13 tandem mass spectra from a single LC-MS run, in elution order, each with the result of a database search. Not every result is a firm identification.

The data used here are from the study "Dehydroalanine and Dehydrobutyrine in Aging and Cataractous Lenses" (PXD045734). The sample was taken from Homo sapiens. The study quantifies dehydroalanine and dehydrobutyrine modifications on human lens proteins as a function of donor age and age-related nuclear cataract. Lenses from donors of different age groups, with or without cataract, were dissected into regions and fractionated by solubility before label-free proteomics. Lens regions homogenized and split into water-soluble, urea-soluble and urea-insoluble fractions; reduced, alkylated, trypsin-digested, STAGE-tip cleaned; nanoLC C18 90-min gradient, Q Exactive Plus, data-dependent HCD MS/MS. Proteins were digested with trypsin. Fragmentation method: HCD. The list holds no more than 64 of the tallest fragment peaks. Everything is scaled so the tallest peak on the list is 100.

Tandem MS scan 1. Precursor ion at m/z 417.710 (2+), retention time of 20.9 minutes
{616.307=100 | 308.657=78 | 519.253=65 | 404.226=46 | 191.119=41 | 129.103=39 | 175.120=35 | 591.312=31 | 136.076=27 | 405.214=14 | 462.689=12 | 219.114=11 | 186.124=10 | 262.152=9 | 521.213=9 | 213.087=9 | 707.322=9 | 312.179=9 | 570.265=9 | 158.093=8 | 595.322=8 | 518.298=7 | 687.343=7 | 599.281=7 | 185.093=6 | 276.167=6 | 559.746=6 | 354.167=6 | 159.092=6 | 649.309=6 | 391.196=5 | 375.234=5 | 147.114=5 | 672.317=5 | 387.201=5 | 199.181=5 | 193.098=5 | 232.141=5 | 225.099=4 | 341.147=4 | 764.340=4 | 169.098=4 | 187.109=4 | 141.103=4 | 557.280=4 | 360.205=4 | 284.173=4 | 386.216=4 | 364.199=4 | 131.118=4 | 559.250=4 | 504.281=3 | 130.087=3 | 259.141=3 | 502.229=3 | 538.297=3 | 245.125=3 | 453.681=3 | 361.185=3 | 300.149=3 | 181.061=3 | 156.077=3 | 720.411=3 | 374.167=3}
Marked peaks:
internal-AP-CO: 141.103
y1-NH3: 158.093
internal-AP: 169.098
y1: 175.120
internal-PN(deam)-CO: 185.093
a2: 191.119
internal-PN(deam): 213.087
b2: 219.114
y2-NH3: 259.141
y2: 276.167
y5^2: 308.657
internal-PN(deam)Q: 341.147
y3-H2O: 386.216
y3-NH3: 387.201
y3: 404.226
y4-NH3: 502.229
y4: 519.253
b5: 559.250
y5-NH3: 599.281
y5: 616.307
y6: 687.343
Hits:
#1 FAPN(deam)QTR (confidence 90%)
#2 FAPNQ(deam)TR (confidence 10%)
Matched intensity: 59% | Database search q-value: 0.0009 | Protein's organism: Homo sapiens

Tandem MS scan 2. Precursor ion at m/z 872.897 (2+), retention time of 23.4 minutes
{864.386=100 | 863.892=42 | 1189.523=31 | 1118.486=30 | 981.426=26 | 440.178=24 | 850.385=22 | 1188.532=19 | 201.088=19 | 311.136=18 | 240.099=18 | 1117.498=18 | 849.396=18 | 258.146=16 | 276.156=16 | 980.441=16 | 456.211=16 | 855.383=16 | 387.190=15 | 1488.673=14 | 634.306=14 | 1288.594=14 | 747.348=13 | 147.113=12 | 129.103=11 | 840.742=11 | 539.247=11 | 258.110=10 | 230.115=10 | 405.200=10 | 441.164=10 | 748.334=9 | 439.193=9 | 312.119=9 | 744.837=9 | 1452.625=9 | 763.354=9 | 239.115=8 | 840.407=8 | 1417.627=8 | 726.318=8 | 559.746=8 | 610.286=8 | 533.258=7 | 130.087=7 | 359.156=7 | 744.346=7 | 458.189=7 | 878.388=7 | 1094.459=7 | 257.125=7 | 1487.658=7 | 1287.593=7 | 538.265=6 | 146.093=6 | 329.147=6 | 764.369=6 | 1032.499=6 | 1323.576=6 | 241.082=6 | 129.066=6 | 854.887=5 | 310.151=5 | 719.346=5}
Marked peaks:
y1-H2O: 129.103
y1-NH3: 130.087
y1: 147.113
internal-AE: 201.088
internal-TQ: 230.115
b2-H2O: 239.115
b2-NH3: 240.099
b2: 257.125
internal-QE: 258.110
y2-H2O: 258.146
y2: 276.156
b3-H2O: 310.151
b3-NH3: 311.136
internal-QAE: 329.147
internal-Q(deam)TQ: 359.156
y3-H2O: 387.190
y3: 405.200
b4-H2O: 439.193
b4-NH3: 440.178
y4: 533.258
b5-H2O: 538.265
b5-NH3: 539.247
y9^2: 559.746
b6-NH3: 610.286
y5: 634.306
b13-H2O^2: 726.318
y13^2: 744.837
b7-NH3: 747.348
y6: 763.354
b7: 764.369
y7: 850.385
precursor-H2O^2: 863.892
precursor-NH3^2: 864.386
b8-NH3: 878.388
y8: 981.426
b10-NH3: 1094.459
y9: 1118.486
y10: 1189.523
y11: 1288.594
b12-NH3: 1323.576
y12: 1417.627
b13-NH3: 1452.625
y13: 1488.673
Hits:
#1 QQAEVAHMSQ(deam)TQEEK (confidence 98%)
Matched intensity: 75% | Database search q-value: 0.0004 | Protein's organism: Homo sapiens

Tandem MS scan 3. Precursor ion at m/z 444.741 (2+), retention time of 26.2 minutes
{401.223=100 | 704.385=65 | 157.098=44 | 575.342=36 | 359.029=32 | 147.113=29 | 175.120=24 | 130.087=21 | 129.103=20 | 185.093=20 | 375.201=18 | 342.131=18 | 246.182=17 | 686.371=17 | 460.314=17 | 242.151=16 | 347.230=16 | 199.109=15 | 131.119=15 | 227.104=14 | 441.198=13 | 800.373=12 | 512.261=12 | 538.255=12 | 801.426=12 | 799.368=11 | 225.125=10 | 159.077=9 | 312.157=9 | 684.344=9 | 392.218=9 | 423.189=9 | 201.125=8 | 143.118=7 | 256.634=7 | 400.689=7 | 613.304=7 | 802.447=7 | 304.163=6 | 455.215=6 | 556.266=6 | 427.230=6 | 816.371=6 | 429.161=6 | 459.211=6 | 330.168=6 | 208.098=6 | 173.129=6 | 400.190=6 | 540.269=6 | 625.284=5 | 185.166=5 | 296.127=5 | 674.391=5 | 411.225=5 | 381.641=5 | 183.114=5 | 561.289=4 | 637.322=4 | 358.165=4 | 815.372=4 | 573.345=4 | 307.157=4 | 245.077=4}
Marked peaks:
y1-H2O: 129.103
y1-NH3: 130.087
y1: 147.113
a2: 157.098
internal-TV-CO: 173.129
internal-TV-H2O: 183.114
b2: 185.093
internal-PE-CO: 199.109
internal-TV: 201.125
internal-PE: 227.104
internal-ED: 245.077
y2: 246.182
b3-H2O: 296.127
internal-DLT-H2O: 312.157
internal-DLT: 330.168
internal-PED: 342.131
y3: 347.230
internal-EDL: 358.165
y7-H2O^2: 392.218
y7^2: 401.223
b4: 429.161
internal-PEDL: 455.215
internal-EDLT: 459.211
y4: 460.314
internal-PEDLT: 556.266
y5: 575.342
b6-H2O: 625.284
y6-H2O: 686.371
y6: 704.385
Hits:
#1 SPEDLTVK (confidence 99%)
Matched intensity: 62% | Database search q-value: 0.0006 | Protein's organism: Homo sapiens | Termini: one end was not made by the enzyme

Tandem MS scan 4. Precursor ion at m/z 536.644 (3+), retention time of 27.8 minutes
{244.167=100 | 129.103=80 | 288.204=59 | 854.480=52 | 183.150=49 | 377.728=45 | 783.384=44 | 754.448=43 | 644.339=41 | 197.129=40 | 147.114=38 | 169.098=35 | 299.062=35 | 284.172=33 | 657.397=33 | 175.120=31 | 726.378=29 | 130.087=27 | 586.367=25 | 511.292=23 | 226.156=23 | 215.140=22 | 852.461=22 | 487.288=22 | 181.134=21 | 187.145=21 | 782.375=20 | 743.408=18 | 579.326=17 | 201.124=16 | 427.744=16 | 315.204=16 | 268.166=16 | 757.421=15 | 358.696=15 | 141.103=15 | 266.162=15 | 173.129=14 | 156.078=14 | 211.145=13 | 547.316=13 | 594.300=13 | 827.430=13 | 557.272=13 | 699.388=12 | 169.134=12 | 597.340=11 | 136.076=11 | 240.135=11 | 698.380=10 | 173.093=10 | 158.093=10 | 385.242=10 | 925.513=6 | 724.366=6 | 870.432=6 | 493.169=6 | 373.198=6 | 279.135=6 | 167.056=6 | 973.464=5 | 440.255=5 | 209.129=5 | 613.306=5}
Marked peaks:
y1-H2O: 129.103
y1-NH3: 130.087
y1: 147.114
a2: 183.150
b2: 211.145
y2-H2O: 226.156
internal-AAP: 240.135
y2: 244.167
internal-PAV: 268.166
y3: 315.204
y8^2: 377.728
b7^2: 427.744
internal-PAVTA: 440.255
y5: 487.288
internal-PAVTAA: 511.292
b5-H2O: 579.326
b5: 597.340
y7: 657.397
y13^2: 699.388
b6: 726.378
y8: 754.448
b7: 854.480
Hits:
#1 PITREEKPAVTAAPK (confidence 99%)
Matched intensity: 48% | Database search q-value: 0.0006 | Protein's organism: Homo sapiens | Termini: one end was not made by the enzyme

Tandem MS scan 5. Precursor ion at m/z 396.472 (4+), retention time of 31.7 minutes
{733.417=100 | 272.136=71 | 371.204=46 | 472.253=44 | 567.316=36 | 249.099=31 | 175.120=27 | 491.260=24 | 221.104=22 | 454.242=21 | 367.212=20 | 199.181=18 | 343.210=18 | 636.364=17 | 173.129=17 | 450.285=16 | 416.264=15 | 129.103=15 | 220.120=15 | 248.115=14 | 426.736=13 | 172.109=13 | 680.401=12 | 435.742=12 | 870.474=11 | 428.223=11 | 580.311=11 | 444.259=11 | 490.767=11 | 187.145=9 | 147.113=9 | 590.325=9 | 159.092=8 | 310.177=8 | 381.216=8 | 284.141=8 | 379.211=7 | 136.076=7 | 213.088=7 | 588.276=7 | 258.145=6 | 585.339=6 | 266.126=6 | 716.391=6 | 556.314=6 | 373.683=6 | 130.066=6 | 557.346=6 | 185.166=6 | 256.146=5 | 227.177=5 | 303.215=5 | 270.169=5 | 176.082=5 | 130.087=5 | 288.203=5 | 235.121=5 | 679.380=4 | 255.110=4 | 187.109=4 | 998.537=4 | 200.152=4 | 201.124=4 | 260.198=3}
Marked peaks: no ion series assigned
Hits: no reliable match

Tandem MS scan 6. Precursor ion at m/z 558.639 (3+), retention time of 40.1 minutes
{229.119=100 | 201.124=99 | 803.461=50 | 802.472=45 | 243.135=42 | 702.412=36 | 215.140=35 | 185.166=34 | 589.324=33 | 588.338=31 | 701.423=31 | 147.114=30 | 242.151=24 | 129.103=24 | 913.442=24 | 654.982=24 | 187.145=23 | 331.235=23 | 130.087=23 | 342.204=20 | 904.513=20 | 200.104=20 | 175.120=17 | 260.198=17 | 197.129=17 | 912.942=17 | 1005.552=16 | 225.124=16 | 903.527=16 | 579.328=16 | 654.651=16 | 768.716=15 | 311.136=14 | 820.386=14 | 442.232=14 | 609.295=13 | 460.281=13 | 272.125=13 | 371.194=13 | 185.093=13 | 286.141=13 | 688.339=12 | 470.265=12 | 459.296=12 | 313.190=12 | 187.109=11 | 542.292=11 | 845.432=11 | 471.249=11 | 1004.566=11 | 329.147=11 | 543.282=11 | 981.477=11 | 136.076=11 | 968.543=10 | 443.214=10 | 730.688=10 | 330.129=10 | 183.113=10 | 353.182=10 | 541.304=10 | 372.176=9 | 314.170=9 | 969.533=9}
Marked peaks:
y1-H2O: 129.103
y1-NH3: 130.087
y1: 147.114
a2: 201.124
b2: 229.119
y2: 260.198
internal-LQA: 313.190
internal-QAQ(deam): 329.147
y3: 331.235
b3: 342.204
internal-ELQ-H2O: 353.182
internal-ELQ: 371.194
internal-ELQA: 442.232
y4: 459.296
b4: 470.265
b5: 541.304
y5: 588.338
y6: 701.423
y7: 802.472
y8: 903.527
y9: 1004.566
Hits:
#1 VELQAQ(deam)TTTLEQAIK (confidence 50%)
#2 VELQ(deam)AQTTTLEQAIK (confidence 35%)
#3 VELQAQTTTLEQ(deam)AIK (confidence 10%)
Protein's organism: Homo sapiens

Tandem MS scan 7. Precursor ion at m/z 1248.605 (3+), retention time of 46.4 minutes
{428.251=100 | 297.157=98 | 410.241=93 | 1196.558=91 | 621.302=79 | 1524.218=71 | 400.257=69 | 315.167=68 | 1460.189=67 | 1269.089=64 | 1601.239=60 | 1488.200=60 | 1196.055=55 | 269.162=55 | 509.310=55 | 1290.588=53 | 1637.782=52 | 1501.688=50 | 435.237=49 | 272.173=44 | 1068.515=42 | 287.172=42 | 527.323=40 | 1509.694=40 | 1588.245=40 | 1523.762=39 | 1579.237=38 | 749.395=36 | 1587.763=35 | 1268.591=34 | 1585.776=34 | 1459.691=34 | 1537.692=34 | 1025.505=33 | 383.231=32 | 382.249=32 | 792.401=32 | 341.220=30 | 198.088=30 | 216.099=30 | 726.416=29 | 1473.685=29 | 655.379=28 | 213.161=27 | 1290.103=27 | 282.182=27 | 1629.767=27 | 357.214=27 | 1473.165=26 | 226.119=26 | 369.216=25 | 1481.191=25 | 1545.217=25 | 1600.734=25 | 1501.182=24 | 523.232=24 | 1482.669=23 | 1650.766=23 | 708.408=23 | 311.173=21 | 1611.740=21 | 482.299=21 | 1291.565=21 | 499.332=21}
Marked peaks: no ion series assigned
Hits: no confident match

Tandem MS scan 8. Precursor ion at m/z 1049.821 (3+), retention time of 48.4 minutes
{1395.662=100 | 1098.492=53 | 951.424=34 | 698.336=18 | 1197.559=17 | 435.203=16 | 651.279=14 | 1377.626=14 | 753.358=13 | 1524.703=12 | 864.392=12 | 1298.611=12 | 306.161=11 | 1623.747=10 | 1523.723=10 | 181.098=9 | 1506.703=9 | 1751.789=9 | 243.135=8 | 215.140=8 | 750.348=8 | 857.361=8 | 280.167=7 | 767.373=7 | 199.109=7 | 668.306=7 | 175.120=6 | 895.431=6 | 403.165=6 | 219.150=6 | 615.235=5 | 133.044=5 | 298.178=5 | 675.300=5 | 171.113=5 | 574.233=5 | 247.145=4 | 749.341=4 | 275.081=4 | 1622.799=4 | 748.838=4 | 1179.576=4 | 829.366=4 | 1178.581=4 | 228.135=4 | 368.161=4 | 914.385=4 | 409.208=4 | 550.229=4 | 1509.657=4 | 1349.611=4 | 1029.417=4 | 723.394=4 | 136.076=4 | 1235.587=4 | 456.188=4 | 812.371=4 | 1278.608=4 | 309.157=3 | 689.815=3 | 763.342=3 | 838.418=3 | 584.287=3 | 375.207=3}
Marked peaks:
Imm-C(cam): 133.044
Imm-Y: 136.076
internal-PT-CO: 171.113
y1: 175.120
internal-PT-H2O: 181.098
internal-PT: 199.109
a2: 215.140
internal-FV-CO: 219.150
internal-VQ: 228.135
b2: 243.135
internal-FV: 247.145
internal-C(cam)GG: 275.081
internal-PTV-H2O: 280.167
internal-PTV: 298.178
y2: 306.161
internal-GYF: 368.161
internal-FVQ: 375.207
b3: 403.165
y3: 435.203
internal-PWGN(deam): 456.188
y4: 550.229
b6: 574.233
internal-PWGN(deam)K: 584.287
y5: 651.279
y12^2: 698.336
y6: 750.348
y13-H2O^2: 753.358
b15^2: 812.371
a8: 829.366
b8: 857.361
y7: 864.392
b9: 914.385
y8: 951.424
b10: 1029.417
y9: 1098.492
y10: 1197.559
y22-NH3^2: 1278.608
y11: 1298.611
y12: 1395.662
y13-NH3: 1506.703
y13: 1523.723
y14: 1622.799
b15: 1623.747
b16: 1751.789
Hits:
#1 LEC(cam)GGGPWGN(deam)KGYFVQPTVFSNVTDEMR at M+1 (confidence 90%)
Matched intensity: 82% | Protein's organism: Homo sapiens

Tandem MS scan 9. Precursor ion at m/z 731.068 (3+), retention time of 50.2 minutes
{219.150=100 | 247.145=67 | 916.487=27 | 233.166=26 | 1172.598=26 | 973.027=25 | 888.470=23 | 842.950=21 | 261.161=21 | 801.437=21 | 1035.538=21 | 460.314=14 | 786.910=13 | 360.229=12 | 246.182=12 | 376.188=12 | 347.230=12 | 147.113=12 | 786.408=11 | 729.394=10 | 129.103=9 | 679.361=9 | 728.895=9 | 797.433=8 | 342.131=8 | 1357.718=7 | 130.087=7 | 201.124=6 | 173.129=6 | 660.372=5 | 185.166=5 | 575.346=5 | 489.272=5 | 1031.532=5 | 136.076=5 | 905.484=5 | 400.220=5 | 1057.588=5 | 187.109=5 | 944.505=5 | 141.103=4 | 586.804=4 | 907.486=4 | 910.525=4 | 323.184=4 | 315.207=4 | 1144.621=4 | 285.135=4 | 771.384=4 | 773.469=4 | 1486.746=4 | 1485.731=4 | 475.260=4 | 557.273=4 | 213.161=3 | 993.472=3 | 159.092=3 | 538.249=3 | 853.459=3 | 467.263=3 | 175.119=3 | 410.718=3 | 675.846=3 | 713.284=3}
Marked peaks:
y1-H2O: 129.103
y1-NH3: 130.087
y1: 147.113
internal-TV-CO: 173.129
internal-VI-CO: 185.166
internal-TV: 201.124
internal-VI: 213.161
a2: 219.150
internal-IF-CO: 233.166
y2: 246.182
b2: 247.145
internal-IF: 261.161
internal-HF: 285.135
internal-K(cam)H: 323.184
internal-PED: 342.131
y3: 347.230
b3: 360.229
internal-FLD: 376.188
internal-DVK(cam): 400.220
y4: 460.314
internal-FLDV: 475.260
internal-IFLD: 489.272
y5: 575.346
y10^2: 586.804
y11^2: 679.361
y12^2: 728.895
y12^2 iso1: 729.394
y13^2: 786.408
y13^2 iso1: 786.910
y7: 801.437
y14^2: 842.950
y8: 888.470
y15-H2O^2: 907.486
y15^2: 916.487
y16^2: 973.027
y9: 1035.538
y10: 1172.598
y11: 1357.718
Hits:
#1 FVIFLDVK(cam)HFSPEDLTVK (confidence 90%)
Matched intensity: 85% | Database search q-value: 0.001 | Protein's organism: Homo sapiens

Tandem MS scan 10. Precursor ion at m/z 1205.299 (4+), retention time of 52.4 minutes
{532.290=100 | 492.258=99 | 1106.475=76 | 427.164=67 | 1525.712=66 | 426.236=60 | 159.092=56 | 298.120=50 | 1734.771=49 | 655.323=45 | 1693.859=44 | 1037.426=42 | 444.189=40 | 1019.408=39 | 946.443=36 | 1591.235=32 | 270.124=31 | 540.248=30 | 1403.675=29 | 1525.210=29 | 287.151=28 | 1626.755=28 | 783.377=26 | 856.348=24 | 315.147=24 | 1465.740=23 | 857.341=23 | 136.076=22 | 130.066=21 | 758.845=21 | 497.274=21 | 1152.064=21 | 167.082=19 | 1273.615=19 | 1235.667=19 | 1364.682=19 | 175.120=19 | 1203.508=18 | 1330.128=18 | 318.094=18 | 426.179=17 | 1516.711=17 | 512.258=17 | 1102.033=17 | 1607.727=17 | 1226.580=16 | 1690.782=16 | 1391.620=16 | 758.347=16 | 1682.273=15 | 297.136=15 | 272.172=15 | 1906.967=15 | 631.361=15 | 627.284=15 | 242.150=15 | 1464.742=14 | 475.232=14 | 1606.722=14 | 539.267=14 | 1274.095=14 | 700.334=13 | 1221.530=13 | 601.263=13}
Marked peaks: no ion series assigned
Hits: not identified

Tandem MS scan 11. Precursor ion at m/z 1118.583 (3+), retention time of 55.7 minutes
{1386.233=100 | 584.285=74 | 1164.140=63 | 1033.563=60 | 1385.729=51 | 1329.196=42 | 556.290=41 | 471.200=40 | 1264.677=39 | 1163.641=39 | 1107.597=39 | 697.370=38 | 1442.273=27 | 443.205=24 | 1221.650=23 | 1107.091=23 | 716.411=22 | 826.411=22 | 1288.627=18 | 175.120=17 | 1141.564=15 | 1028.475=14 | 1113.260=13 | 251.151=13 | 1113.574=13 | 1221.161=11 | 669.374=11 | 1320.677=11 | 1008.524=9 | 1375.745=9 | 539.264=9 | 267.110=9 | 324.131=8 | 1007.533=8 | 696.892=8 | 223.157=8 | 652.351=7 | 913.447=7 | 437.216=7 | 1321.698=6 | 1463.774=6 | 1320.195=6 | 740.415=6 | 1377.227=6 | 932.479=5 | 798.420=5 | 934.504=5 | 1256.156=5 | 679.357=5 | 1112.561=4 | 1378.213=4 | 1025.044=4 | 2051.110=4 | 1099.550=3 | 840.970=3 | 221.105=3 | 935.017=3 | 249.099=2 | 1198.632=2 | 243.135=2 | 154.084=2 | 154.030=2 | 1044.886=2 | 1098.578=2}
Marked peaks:
y1: 175.120
internal-HL-CO: 223.157
internal-LE: 243.135
internal-EH-H2O: 249.099
internal-HL: 251.151
internal-EH: 267.110
internal-GEH: 324.131
internal-GEHL: 437.216
a4: 443.205
b4: 471.200
a5: 556.290
b5: 584.285
a6: 669.374
b6-H2O: 679.357
y11^2: 696.892
b6: 697.370
y6: 716.411
y12^2: 740.415
a7: 798.420
b7: 826.411
b8: 913.447
y16^2: 934.504
y26^3: 1007.533
y18-NH3^2: 1025.044
b9: 1028.475
y18^2: 1033.563
y19-NH3^2: 1098.578
y19^2: 1107.091
y19^2 iso1: 1107.597
b10: 1141.564
y20^2: 1163.641
y20^2 iso1: 1164.140
y21^2: 1221.161
y22-NH3^2: 1256.156
y22^2: 1264.677
b11: 1288.627
y23-H2O^2: 1320.195
y23-NH3^2: 1320.677
y23^2: 1329.196
y11-NH3: 1375.745
y24-NH3^2: 1377.227
y24^2: 1385.729
y24^2 iso1: 1386.233
y25^2: 1442.273
Hits:
#1 FGEHLLESDLFPTSTSLSPFYLRPPSFLR (confidence 90%)
Matched intensity: 89% | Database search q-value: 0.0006 | Protein's organism: Homo sapiens | Termini: one end was not made by the enzyme

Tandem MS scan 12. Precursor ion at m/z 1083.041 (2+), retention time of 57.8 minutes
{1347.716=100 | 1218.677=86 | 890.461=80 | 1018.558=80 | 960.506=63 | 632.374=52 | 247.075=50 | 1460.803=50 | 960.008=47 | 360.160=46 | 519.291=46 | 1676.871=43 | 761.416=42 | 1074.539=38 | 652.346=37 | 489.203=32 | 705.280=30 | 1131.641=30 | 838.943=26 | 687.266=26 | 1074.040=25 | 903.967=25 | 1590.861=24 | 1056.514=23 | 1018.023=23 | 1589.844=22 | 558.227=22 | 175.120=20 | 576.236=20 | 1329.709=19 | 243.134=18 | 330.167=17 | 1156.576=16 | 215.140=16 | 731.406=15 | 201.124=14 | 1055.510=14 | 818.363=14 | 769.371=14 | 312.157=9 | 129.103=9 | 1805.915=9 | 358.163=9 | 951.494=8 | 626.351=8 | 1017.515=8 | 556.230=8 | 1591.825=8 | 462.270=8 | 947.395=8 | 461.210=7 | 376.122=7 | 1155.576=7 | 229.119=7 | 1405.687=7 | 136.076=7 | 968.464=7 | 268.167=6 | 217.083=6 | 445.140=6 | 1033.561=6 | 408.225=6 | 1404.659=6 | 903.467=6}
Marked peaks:
y1: 175.120
internal-SL: 201.124
internal-LE-CO: 215.140
internal-ES: 217.083
internal-DL: 229.119
internal-LE: 243.134
b2: 247.075
internal-LES-H2O: 312.157
internal-LES: 330.167
internal-DLE: 358.163
b3: 360.160
a4: 461.210
y4: 462.270
b4: 489.203
y5: 519.291
b5-H2O: 558.227
b5: 576.236
y6: 632.374
b6-H2O: 687.266
b6: 705.280
y7: 761.416
b7: 818.363
y15^2: 838.943
y8: 890.461
y16^2: 903.467
y17-NH3^2: 951.494
y17^2: 960.008
y17^2 iso1: 960.506
y18^2: 1017.515
y9: 1018.558
precursor-H2O^2: 1074.040
precursor-H2O^2 iso1: 1074.539
y10: 1131.641
y11: 1218.677
y12-H2O: 1329.709
y12: 1347.716
b12: 1404.659
y13: 1460.803
y14: 1589.844
y14 iso1: 1590.861
y15: 1676.871
y16: 1805.915
Hits:
#1 MDLESQ(deam)IESLKEELGSLSR (confidence 99%)
Matched intensity: 83% | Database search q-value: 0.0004 | Protein's organism: Homo sapiens

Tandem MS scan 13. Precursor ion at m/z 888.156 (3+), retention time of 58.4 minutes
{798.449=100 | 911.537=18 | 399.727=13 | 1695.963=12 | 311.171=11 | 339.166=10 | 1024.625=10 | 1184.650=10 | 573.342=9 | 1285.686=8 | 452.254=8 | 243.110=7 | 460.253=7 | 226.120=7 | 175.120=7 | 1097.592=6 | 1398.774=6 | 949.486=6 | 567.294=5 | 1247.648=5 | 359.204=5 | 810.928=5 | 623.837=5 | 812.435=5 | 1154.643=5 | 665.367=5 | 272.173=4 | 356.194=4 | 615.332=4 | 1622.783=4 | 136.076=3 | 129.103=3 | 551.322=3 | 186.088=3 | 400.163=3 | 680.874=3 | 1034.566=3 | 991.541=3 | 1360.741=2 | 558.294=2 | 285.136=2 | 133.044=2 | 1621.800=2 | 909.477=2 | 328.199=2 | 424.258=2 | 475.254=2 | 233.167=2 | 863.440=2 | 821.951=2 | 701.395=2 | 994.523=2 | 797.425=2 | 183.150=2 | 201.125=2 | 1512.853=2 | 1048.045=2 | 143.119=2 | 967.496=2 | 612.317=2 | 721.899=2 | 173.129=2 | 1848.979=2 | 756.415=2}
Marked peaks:
Imm-C(cam): 133.044
internal-SI-CO: 173.129
y1: 175.120
b2: 186.088
internal-SI: 201.125
internal-PQ: 226.120
b3: 243.110
y2: 272.173
internal-FH: 285.136
a4: 328.199
b4-NH3: 339.166
b4: 356.194
y3: 359.204
y7^2: 399.727
internal-N(deam)FH: 400.163
b5-NH3: 452.254
y4: 460.253
b9-H2O^2: 475.254
b6-NH3: 551.322
b11-H2O^2: 567.294
y5: 573.342
b12-H2O^2: 623.837
b7-H2O: 665.367
b13-NH3^2: 680.874
y6: 701.395
y7: 798.449
b15-H2O^2: 810.928
b8-H2O: 812.435
y8: 911.537
b9-H2O: 949.486
b9: 967.496
y9: 1024.625
y18^2: 1048.045
y19^2: 1097.592
y10: 1184.650
b12-NH3: 1247.648
y11: 1285.686
b13-NH3: 1360.741
y12: 1398.774
b15-NH3: 1621.800
y15: 1695.963
Hits:
#1 QGGLLVN(deam)FHPSILTC(cam)LLPQLTSPR (confidence 95%)
Matched intensity: 83% | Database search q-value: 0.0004 | Protein's organism: Homo sapiens